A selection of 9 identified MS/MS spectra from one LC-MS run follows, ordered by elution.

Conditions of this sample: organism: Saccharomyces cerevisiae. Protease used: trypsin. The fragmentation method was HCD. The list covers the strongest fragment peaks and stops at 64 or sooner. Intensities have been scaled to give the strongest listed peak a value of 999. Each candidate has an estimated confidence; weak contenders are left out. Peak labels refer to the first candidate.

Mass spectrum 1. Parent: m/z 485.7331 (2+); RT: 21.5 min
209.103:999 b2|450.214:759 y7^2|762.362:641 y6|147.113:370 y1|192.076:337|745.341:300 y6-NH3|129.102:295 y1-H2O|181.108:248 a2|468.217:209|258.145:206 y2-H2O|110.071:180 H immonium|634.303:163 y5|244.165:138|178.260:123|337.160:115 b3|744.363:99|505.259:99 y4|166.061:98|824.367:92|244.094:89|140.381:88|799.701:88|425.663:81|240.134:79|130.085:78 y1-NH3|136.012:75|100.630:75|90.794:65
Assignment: AHQEQTEK
How sure: 99%
Could also be: nothing close
Molecular formula: C39H63N13O16
Matched intensity: 72%
Measured neutral mass: 969.452 Da

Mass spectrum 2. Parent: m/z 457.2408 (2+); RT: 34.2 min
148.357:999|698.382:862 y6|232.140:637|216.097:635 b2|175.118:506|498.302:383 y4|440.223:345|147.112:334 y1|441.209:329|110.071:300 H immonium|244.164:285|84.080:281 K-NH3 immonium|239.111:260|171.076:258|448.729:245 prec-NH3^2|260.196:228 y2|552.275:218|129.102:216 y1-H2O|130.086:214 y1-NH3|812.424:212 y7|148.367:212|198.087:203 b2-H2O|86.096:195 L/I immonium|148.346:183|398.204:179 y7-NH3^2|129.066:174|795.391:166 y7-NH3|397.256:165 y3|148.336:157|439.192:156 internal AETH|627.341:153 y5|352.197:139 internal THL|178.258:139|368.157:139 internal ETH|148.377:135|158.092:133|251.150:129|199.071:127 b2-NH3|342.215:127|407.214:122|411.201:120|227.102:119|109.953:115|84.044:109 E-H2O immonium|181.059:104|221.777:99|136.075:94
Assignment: TNAETHLK
How sure: 99%
Could also be: nothing close
Molecular formula: C38H64N12O14
Matched intensity: 48%
Measured neutral mass: 912.467 Da

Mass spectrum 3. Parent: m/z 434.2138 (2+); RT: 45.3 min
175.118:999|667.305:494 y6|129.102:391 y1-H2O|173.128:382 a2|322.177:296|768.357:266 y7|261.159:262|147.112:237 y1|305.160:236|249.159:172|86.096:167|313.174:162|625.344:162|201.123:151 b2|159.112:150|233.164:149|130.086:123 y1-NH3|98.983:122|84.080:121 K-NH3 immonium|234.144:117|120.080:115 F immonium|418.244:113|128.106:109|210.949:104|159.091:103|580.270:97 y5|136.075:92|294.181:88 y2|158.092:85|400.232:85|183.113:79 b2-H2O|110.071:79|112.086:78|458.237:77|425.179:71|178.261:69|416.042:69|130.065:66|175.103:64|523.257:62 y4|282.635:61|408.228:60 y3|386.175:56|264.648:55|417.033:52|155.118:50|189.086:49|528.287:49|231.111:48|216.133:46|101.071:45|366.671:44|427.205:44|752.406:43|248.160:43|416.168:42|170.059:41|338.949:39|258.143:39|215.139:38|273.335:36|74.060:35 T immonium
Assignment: VTSGDNFK
How sure: 99%
Could also be: nothing close
Molecular formula: C37H58N10O14
Matched intensity: 34%
Measured neutral mass: 866.413 Da

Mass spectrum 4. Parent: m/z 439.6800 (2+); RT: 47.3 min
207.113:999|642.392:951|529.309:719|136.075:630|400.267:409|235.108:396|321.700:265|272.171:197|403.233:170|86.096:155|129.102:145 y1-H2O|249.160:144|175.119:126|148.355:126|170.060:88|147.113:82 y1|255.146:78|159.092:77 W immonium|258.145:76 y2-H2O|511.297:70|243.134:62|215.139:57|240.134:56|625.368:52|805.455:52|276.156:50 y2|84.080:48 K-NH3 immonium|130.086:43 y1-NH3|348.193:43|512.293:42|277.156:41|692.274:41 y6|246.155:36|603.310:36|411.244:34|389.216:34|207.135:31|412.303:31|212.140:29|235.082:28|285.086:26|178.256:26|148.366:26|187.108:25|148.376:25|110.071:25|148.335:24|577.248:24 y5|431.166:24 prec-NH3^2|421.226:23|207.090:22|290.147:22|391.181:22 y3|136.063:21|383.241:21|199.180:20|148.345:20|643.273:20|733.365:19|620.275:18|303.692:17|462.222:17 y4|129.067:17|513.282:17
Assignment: WDDADEK
How sure: 90%
Could also be: nothing close
Molecular formula: C37H51N9O16
Matched intensity: 9%
Measured neutral mass: 877.345 Da

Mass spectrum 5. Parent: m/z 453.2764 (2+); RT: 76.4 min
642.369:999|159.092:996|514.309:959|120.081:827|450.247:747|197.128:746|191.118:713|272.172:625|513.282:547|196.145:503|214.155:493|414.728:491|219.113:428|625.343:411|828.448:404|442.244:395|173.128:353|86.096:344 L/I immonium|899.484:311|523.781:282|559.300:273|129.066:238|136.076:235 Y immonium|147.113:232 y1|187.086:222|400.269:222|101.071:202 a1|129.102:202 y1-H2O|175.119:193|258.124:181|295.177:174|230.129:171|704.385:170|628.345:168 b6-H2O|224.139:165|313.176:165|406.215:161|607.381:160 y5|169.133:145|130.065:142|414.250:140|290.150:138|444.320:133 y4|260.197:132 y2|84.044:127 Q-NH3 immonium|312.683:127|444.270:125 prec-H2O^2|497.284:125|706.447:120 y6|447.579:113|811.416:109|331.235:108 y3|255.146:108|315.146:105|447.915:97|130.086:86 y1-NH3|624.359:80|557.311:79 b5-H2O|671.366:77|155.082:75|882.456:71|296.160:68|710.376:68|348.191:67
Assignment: QAVYLAIK
How sure: 90%
Could also be: nothing close
Molecular formula: C43H72N10O11
Matched intensity: 14%
Measured neutral mass: 904.538 Da
Looks chimeric with: QIAFAWQNKPR (3+), giving y1 175.119, y2 272.172, y3 400.269, y4 514.309, y5 642.369, y6 828.448, y7 899.484

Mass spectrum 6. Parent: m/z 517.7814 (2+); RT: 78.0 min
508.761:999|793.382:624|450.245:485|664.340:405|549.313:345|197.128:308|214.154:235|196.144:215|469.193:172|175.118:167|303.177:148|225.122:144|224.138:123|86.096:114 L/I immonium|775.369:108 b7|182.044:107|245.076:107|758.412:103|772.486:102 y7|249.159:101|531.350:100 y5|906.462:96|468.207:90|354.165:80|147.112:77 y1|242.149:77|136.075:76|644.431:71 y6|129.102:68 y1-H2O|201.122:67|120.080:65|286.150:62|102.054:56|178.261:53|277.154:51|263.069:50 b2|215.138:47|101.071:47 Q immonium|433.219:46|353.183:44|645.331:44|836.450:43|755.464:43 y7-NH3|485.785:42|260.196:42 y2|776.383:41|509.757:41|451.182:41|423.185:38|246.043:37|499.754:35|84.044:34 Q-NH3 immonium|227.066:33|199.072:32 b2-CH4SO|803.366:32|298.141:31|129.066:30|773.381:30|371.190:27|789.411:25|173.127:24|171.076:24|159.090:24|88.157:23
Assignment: DM[Oxidation]QISAILK
How sure: 90%
Could also be: nothing close
Molecular formula: C44H79N11O15S
Matched intensity: 12%
Measured neutral mass: 1033.548 Da
Looks chimeric with: QLEDVFQR (2+), giving y1 175.118, b2 242.149, y2 303.177, b3 371.190, y3 450.245, y4 549.313, y5 664.340, y6 793.382, y7 906.462

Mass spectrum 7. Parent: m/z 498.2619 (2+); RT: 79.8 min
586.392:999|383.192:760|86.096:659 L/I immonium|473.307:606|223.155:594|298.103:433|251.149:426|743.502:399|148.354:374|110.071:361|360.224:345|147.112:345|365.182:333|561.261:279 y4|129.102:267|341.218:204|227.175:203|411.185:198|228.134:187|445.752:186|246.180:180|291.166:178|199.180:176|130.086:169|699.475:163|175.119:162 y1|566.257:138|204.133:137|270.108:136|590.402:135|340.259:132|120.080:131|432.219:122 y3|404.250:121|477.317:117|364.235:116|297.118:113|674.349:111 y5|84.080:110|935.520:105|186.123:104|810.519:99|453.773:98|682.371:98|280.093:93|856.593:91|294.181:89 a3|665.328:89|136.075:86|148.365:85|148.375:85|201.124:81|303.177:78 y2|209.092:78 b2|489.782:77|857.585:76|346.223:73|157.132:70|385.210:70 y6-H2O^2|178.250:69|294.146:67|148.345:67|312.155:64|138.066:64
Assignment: [Gln->pyro-Glu]-QPLLEEQR
How sure: 90%
Could also be: nothing close
Molecular formula: C43H70N12O15
Matched intensity: 13%
Measured neutral mass: 994.509 Da
Looks chimeric with: HIILILSGK (2+), giving y1 147.112, y2 204.133, b2 251.149, y3 291.166, b3 364.235, y4 404.250, b4 477.317, b5 590.402, y7 743.502

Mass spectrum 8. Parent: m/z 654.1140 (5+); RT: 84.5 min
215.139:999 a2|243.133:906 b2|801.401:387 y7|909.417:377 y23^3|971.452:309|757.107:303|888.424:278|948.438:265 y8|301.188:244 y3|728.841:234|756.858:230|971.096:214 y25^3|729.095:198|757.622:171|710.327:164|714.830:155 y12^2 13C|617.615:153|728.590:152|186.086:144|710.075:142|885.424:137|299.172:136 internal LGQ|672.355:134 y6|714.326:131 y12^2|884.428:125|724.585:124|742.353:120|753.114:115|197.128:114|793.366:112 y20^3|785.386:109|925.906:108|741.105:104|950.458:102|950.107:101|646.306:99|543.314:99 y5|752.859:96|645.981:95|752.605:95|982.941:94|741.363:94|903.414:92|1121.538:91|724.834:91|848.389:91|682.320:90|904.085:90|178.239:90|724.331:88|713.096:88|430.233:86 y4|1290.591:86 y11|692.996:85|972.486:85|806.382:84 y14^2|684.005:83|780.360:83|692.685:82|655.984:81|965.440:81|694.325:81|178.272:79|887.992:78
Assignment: LELGQGQYHSIEHYALHDNIM[Oxidation]EEIEGPK
How sure: 90%
Could also be: nothing close
Molecular formula: C143H216N38O48S
Matched intensity: 43%
Measured neutral mass: 3265.534 Da

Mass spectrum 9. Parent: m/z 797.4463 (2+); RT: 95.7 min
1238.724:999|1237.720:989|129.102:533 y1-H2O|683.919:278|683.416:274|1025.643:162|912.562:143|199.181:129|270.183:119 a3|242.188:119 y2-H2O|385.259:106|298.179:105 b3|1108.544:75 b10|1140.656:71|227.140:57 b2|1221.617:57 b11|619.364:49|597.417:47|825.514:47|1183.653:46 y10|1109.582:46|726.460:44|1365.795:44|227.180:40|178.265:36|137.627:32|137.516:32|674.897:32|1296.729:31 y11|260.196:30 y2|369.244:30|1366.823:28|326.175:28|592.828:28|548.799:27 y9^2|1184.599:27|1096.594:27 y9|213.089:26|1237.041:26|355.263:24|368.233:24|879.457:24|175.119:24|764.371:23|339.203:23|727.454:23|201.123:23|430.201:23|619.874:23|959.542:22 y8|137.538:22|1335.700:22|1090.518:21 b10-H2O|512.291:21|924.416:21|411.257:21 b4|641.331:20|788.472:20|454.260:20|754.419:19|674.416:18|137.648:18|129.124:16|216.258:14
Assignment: [Acetyl]-ALAISHEDTQILLK
How sure: 90%
Could also be: nothing close
Molecular formula: C71H120N18O23
Matched intensity: 23%
Measured neutral mass: 1592.878 Da